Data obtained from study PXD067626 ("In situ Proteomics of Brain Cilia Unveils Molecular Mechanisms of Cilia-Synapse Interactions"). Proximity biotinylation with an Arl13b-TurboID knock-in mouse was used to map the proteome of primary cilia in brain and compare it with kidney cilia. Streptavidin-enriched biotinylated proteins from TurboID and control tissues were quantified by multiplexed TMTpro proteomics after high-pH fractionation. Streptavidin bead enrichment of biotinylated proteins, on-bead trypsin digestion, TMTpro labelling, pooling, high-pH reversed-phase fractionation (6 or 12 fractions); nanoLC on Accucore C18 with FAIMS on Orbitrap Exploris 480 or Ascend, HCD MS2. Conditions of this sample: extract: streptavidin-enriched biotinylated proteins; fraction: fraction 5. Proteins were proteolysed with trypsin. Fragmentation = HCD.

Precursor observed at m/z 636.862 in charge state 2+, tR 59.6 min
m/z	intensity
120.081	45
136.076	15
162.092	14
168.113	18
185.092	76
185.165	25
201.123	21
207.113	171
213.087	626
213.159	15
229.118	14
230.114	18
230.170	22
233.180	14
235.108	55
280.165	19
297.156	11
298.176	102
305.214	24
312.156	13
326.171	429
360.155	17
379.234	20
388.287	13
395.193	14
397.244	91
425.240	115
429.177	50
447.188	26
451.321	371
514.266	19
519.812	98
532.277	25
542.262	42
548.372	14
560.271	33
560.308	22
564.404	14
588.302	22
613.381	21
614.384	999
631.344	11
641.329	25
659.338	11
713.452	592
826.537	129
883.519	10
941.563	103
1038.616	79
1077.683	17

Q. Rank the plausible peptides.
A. SFPDIVYK[+304.2071]
Estimated confidence: 0.99
Alternative assignments: none

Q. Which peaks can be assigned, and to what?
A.
m/z 451.32: y1
m/z 614.38: y2
m/z 713.45: y3
m/z 826.54: y4
m/z 941.56: y5
m/z 1038.62: y6
m/z 519.81: y6^2+
m/z 235.11: b2
m/z 447.19: b4
m/z 560.27: b5
m/z 659.34: b6
m/z 429.18: b4-H2O
m/z 542.26: b5-H2O
m/z 641.33: b6-H2O
m/z 207.11: a2
m/z 532.28: a5
m/z 631.34: a6
m/z 185.09: int PD-CO
m/z 185.17: int IV-CO
m/z 201.12: int DI-CO
m/z 213.09: int PD
m/z 213.16: int IV
m/z 229.12: int DI
m/z 326.17: int PDI
m/z 360.16: int FPD
m/z 425.24: int PDIV
m/z 588.30: int PDIVY
m/z 120.08: immonium F
m/z 136.08: immonium Y
m/z 305.21: whole tag

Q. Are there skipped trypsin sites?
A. The peptide contains none.